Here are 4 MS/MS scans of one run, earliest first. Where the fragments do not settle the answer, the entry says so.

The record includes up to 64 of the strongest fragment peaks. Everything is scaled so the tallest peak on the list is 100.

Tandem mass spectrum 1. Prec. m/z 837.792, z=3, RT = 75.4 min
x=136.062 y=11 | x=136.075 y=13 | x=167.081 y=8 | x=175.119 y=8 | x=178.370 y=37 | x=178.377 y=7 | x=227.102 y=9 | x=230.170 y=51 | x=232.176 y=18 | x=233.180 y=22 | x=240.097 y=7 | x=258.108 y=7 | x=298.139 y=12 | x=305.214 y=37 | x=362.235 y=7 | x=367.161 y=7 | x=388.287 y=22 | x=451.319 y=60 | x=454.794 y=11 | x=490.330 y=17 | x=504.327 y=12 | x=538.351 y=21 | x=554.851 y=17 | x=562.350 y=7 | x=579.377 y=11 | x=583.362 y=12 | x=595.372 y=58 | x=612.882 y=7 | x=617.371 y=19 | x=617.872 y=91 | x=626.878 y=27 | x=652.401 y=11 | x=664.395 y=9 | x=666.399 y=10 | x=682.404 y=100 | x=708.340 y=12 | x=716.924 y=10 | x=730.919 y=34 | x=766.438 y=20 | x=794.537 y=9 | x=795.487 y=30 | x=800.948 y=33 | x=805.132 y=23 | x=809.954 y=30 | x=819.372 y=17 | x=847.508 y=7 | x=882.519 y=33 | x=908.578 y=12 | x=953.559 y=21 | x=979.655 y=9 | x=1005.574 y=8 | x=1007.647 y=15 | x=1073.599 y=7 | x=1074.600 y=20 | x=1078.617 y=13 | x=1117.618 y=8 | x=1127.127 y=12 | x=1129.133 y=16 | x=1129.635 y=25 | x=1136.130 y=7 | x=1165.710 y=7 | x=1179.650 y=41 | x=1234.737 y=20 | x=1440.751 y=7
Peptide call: (tmtpro)-GK(tmtpro)GGVTGS(ph)PEASISGSK(tmtpro)
Posterior probability: 99%
Chemical formula: C86[13C]21H183N22[15N]6O37P; Intensity explained: 61%; Protein match: AHNAK nucleoprotein (Ahnak, E9Q616); Stretches of unproven order: P9-E10
Annotated peaks:
x=136.062 y=11 <unknown> | x=136.075 y=13 <unknown> | x=167.081 y=8 <unknown> | x=175.119 y=8 <unknown> | x=178.370 y=37 <unknown> | x=178.377 y=7 <unknown> | x=227.102 y=9 <PE internal> | x=230.170 y=51 <unknown> | x=232.176 y=18 <unknown> | x=233.180 y=22 <unknown> | x=240.097 y=7 <unknown> | x=258.108 y=7 <unknown> | x=298.139 y=12 <PEA internal> | x=305.214 y=37 <whole tag> | x=362.235 y=7 <b(1)> | x=367.161 y=7 <unknown> | x=388.287 y=22 <unknown> | x=451.319 y=60 <y(1)> | x=454.794 y=11 <b(4)(2+)> | x=490.330 y=17 <K(tmtpro)G internal> | x=504.327 y=12 <b(5)(2+)> | x=538.351 y=21 <y(2)> | x=554.851 y=17 <b(6)(2+)> | x=562.350 y=7 <unknown> | x=579.377 y=11 <unknown> | x=583.362 y=12 <b(7)(2+)> | x=595.372 y=58 <y(3)> | x=612.882 y=7 <unknown> | x=617.371 y=19 <unknown> | x=617.872 y=91 <b(8)-H3PO4(2+)> | x=626.878 y=27 <unknown> | x=652.401 y=11 <unknown> | x=664.395 y=9 <y(4)-H2O> | x=666.399 y=10 <b(9)-H3PO4(2+)> | x=682.404 y=100 <y(4)> | x=708.340 y=12 <unknown> | x=716.924 y=10 <unknown> | x=730.919 y=34 <b(10)-H3PO4(2+)> | x=766.438 y=20 <b(11)-H3PO4(2+)> | x=794.537 y=9 <b(2)> | x=795.487 y=30 <y(5)> | x=800.948 y=33 <unknown> | x=805.132 y=23 <prec-H3PO4(3+)> | x=809.954 y=30 <b(12)-H3PO4(2+)> | x=819.372 y=17 <unknown> | x=847.508 y=7 <unknown> | x=882.519 y=33 <y(6)> | x=908.578 y=12 <b(4)> | x=953.559 y=21 <y(7)> | x=979.655 y=9 <a(5)> | x=1005.574 y=8 <unknown> | x=1007.647 y=15 <b(5)> | x=1073.599 y=7 <unknown> | x=1074.600 y=20 <unknown> | x=1078.617 y=13 <unknown> | x=1117.618 y=8 <unknown> | x=1127.127 y=12 <unknown> | x=1129.133 y=16 <unknown> | x=1129.635 y=25 <unknown> | x=1136.130 y=7 <unknown> | x=1165.710 y=7 <b(7)> | x=1179.650 y=41 <y(9)> | x=1234.737 y=20 <b(8)-H3PO4> | x=1440.751 y=7 <unknown>

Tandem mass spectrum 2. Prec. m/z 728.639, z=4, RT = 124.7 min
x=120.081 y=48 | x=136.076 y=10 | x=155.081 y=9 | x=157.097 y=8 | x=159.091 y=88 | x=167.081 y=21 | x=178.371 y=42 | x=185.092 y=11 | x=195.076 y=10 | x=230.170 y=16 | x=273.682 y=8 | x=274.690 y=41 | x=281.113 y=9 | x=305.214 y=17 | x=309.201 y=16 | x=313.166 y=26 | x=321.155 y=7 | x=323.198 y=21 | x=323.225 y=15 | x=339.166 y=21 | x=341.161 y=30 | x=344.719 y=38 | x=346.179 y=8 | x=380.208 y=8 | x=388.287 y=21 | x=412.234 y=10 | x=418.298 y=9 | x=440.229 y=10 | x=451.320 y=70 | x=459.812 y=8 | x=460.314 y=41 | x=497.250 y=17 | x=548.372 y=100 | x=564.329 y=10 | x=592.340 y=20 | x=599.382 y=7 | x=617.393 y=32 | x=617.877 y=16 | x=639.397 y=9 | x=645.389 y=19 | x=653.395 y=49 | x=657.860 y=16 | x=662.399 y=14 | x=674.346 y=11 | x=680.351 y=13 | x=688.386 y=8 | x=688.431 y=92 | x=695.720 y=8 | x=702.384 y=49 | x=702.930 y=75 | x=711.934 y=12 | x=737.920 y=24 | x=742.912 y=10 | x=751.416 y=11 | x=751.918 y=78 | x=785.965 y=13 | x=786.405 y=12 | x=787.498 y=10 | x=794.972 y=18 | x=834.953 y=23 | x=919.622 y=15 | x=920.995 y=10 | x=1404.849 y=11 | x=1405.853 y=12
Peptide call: (tmtpro)-LK(tmtpro)S(ph)PSMAVPSPGWVAS(ph)PK(tmtpro)
Posterior probability: 98%
Chemical formula: C108[13C]21H212N24[15N]6O38P2S; Intensity explained: 72%; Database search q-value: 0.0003; Protein match: B-cell CLL/lymphoma 9-like protein (Bcl9l, Q67FY2); Stretches of unproven order: K2-A7, P9-G12, W13-V14, A15-S16
Annotated peaks:
x=120.081 y=48 <unknown> | x=136.076 y=10 <unknown> | x=155.081 y=9 <PG internal> | x=157.097 y=8 <PS-CO internal> | x=159.091 y=88 <Imm-W> | x=167.081 y=21 <PS-H2O internal> | x=178.371 y=42 <unknown> | x=185.092 y=11 <PS internal> | x=195.076 y=10 <unknown> | x=230.170 y=16 <unknown> | x=273.682 y=8 <unknown> | x=274.690 y=41 <y(2)(2+)> | x=281.113 y=9 <unknown> | x=305.214 y=17 <whole tag> | x=309.201 y=16 <y(3)-H3PO4(2+)> | x=313.166 y=26 <unknown> | x=321.155 y=7 <unknown> | x=323.198 y=21 <unknown> | x=323.225 y=15 <unknown> | x=339.166 y=21 <PSPG internal> | x=341.161 y=30 <PGW internal> | x=344.719 y=38 <y(4)-H3PO4(2+)> | x=346.179 y=8 <unknown> | x=380.208 y=8 <unknown> | x=388.287 y=21 <unknown> | x=412.234 y=10 <unknown> | x=418.298 y=9 <b(1)> | x=440.229 y=10 <PGWV internal> | x=451.320 y=70 <y(1)> | x=459.812 y=8 <unknown> | x=460.314 y=41 <b(3)-H3PO4(2+)> | x=497.250 y=17 <unknown> | x=548.372 y=100 <y(2)> | x=564.329 y=10 <y(8)-H3PO4(2+)> | x=592.340 y=20 <b(5)-H2O(2+)> | x=599.382 y=7 <unknown> | x=617.393 y=32 <y(3)-H3PO4> | x=617.877 y=16 <b(6)-H3PO4(2+)> | x=639.397 y=9 <unknown> | x=645.389 y=19 <unknown> | x=653.395 y=49 <b(7)-H3PO4(2+)> | x=657.860 y=16 <b(6)-H2O(2+)> | x=662.399 y=14 <unknown> | x=674.346 y=11 <unknown> | x=680.351 y=13 <unknown> | x=688.386 y=8 <unknown> | x=688.431 y=92 <y(4)-H3PO4> | x=695.720 y=8 <unknown> | x=702.384 y=49 <b(7)(2+)> | x=702.930 y=75 <b(8)-H3PO4(2+)> | x=711.934 y=12 <unknown> | x=737.920 y=24 <unknown> | x=742.912 y=10 <b(8)-H2O(2+)> | x=751.416 y=11 <unknown> | x=751.918 y=78 <b(8)(2+)> | x=785.965 y=13 <unknown> | x=786.405 y=12 <y(4)> | x=787.498 y=10 <y(5)-H3PO4> | x=794.972 y=18 <b(10)-H3PO4(2+)> | x=834.953 y=23 <b(10)-H2O(2+)> | x=919.622 y=15 <b(3)-H3PO4> | x=920.995 y=10 <b(12)(2+)> | x=1404.849 y=11 <b(8)-H3PO4> | x=1405.853 y=12 <b(8)-H3PO4 13C>

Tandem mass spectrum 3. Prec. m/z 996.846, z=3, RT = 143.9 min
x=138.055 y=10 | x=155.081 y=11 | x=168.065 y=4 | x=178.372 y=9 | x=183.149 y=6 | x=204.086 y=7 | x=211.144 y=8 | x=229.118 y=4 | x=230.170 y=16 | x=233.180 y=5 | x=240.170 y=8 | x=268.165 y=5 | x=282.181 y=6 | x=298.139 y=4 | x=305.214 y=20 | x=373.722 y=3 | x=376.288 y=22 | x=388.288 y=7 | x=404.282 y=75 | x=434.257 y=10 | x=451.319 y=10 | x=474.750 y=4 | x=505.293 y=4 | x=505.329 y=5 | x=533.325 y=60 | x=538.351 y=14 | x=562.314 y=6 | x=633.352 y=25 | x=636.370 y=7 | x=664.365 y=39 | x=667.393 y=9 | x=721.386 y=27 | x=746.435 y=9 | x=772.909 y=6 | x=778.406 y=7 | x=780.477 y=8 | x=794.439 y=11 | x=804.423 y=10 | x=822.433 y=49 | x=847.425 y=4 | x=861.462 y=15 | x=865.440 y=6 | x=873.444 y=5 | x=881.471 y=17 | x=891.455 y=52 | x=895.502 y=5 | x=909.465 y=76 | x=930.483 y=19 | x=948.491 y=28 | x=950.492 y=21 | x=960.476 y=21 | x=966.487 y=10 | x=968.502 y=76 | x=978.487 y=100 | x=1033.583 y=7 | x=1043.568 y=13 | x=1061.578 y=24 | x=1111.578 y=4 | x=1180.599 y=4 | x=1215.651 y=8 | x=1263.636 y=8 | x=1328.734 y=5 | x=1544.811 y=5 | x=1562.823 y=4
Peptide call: (tmtpro)-EAGALDSLPGIPLATS(ph)SEDLEK(tmtpro)S
Posterior probability: 70%
Alternative assignments: (tmtpro)-EAGALDSLPGIPLAT(ph)SSEDLEK(tmtpro)S (confidence 25%)
The peaks do not settle the modification site.
Protein match: Galanin peptides (Gal, P47212)
Annotated peaks for the first candidate:
x=138.055 y=10 <unknown> | x=155.081 y=11 <unknown> | x=168.065 y=4 <unknown> | x=178.372 y=9 <unknown> | x=183.149 y=6 <unknown> | x=204.086 y=7 <unknown> | x=211.144 y=8 <unknown> | x=229.118 y=4 <unknown> | x=230.170 y=16 <unknown> | x=233.180 y=5 <unknown> | x=240.170 y=8 <unknown> | x=268.165 y=5 <unknown> | x=282.181 y=6 <unknown> | x=298.139 y=4 <unknown> | x=305.214 y=20 <whole tag> | x=373.722 y=3 <unknown> | x=376.288 y=22 <unknown> | x=388.288 y=7 <unknown> | x=404.282 y=75 <unknown> | x=434.257 y=10 <b(1)> | x=451.319 y=10 <unknown> | x=474.750 y=4 <unknown> | x=505.293 y=4 <b(2)> | x=505.329 y=5 <unknown> | x=533.325 y=60 <unknown> | x=538.351 y=14 <y(2)> | x=562.314 y=6 <b(3)> | x=633.352 y=25 <b(4)> | x=636.370 y=7 <unknown> | x=664.365 y=39 <unknown> | x=667.393 y=9 <y(3)> | x=721.386 y=27 <unknown> | x=746.435 y=9 <b(5)> | x=772.909 y=6 <unknown> | x=778.406 y=7 <unknown> | x=780.477 y=8 <y(4)> | x=794.439 y=11 <unknown> | x=804.423 y=10 <unknown> | x=822.433 y=49 <unknown> | x=847.425 y=4 <unknown> | x=861.462 y=15 <b(6)> | x=865.440 y=6 <unknown> | x=873.444 y=5 <unknown> | x=881.471 y=17 <unknown> | x=891.455 y=52 <unknown> | x=895.502 y=5 <y(5)> | x=909.465 y=76 <unknown> | x=930.483 y=19 <b(7)-H2O> | x=948.491 y=28 <b(7)> | x=950.492 y=21 <unknown> | x=960.476 y=21 <unknown> | x=966.487 y=10 <unknown> | x=968.502 y=76 <unknown> | x=978.487 y=100 <unknown> | x=1033.583 y=7 <a(8)> | x=1043.568 y=13 <b(8)-H2O> | x=1061.578 y=24 <b(8)> | x=1111.578 y=4 <y(7)> | x=1180.599 y=4 <y(8)-H3PO4> | x=1215.651 y=8 <b(10)> | x=1263.636 y=8 <unknown> | x=1328.734 y=5 <b(11)> | x=1544.811 y=5 <unknown> | x=1562.823 y=4 <y(12)-H3PO4>

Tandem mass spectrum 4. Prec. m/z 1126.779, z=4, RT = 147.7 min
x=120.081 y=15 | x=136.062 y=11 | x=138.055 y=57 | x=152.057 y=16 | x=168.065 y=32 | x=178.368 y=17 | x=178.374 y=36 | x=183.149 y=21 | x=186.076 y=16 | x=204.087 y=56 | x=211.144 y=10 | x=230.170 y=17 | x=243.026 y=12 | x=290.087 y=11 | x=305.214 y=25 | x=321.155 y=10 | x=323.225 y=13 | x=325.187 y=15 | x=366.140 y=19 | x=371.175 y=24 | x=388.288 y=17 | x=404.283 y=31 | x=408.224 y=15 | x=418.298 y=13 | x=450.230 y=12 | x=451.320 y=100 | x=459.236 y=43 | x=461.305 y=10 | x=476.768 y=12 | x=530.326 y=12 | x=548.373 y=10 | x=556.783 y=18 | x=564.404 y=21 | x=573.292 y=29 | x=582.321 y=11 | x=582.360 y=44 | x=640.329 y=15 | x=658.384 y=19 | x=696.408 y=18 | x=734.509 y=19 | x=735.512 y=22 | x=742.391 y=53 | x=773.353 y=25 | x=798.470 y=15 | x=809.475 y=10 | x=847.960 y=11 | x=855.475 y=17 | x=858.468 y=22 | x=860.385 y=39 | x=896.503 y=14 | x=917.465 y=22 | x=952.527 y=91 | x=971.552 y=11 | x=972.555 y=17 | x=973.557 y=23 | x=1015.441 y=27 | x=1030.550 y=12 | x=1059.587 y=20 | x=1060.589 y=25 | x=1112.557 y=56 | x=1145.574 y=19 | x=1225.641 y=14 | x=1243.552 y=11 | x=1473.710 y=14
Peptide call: (tmtpro)-VGS(ph)QGSDLDSSATPINTVDVNNESSSEGFIC(cam)PLC(cam)MK(tmtpro)
Posterior probability: 85%
Chemical formula: C172[13C]14H302N45[15N]4O71PS3; Intensity explained: 44%; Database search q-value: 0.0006; Protein match: Eea1 protein (Eea1, Q05CS7); Stretches of unproven order: S3-D7, L8-D9, S10-F29
Annotated peaks:
x=120.081 y=15 <Imm-F> | x=136.062 y=11 <unknown> | x=138.055 y=57 <unknown> | x=152.057 y=16 <unknown> | x=168.065 y=32 <unknown> | x=178.368 y=17 <unknown> | x=178.374 y=36 <unknown> | x=183.149 y=21 <unknown> | x=186.076 y=16 <unknown> | x=204.087 y=56 <unknown> | x=211.144 y=10 <unknown> | x=230.170 y=17 <unknown> | x=243.026 y=12 <unknown> | x=290.087 y=11 <unknown> | x=305.214 y=25 <whole tag> | x=321.155 y=10 <unknown> | x=323.225 y=13 <unknown> | x=325.187 y=15 <PIN internal> | x=366.140 y=19 <unknown> | x=371.175 y=24 <IC(cam)P internal> | x=388.288 y=17 <unknown> | x=404.283 y=31 <b(1)> | x=408.224 y=15 <unknown> | x=418.298 y=13 <unknown> | x=450.230 y=12 <unknown> | x=451.320 y=100 <y(1)> | x=459.236 y=43 <unknown> | x=461.305 y=10 <b(2)> | x=476.768 y=12 <y(5)(2+)> | x=530.326 y=12 <b(3)-H3PO4> | x=548.373 y=10 <unknown> | x=556.783 y=18 <y(6)(2+)> | x=564.404 y=21 <unknown> | x=573.292 y=29 <unknown> | x=582.321 y=11 <unknown> | x=582.360 y=44 <y(2)> | x=640.329 y=15 <PINTVD internal> | x=658.384 y=19 <b(4)-H3PO4> | x=696.408 y=18 <unknown> | x=734.509 y=19 <unknown> | x=735.512 y=22 <unknown> | x=742.391 y=53 <y(3)> | x=773.353 y=25 <unknown> | x=798.470 y=15 <unknown> | x=809.475 y=10 <unknown> | x=847.960 y=11 <unknown> | x=855.475 y=17 <y(4)> | x=858.468 y=22 <unknown> | x=860.385 y=39 <unknown> | x=896.503 y=14 <unknown> | x=917.465 y=22 <b(7)-H3PO4> | x=952.527 y=91 <y(5)> | x=971.552 y=11 <unknown> | x=972.555 y=17 <unknown> | x=973.557 y=23 <unknown> | x=1015.441 y=27 <b(7)> | x=1030.550 y=12 <b(8)-H3PO4> | x=1059.587 y=20 <unknown> | x=1060.589 y=25 <unknown> | x=1112.557 y=56 <y(6)> | x=1145.574 y=19 <b(9)-H3PO4> | x=1225.641 y=14 <y(7)> | x=1243.552 y=11 <b(9)> | x=1473.710 y=14 <unknown>

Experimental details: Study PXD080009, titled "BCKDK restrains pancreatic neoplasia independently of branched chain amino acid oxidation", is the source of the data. organism=Mus musculus. Mouse pancreas tissue from a KRAS G12D PanIN model was analysed to study the role of BCKDK and BCKDH complex loss in pancreatic neoplasia. Phosphopeptides were enriched and quantified with TMT 16-plex labelling. The digest was prepared with trypsin. Spectra were recorded on Orbitrap Fusion Lumos using HCD fragmentation.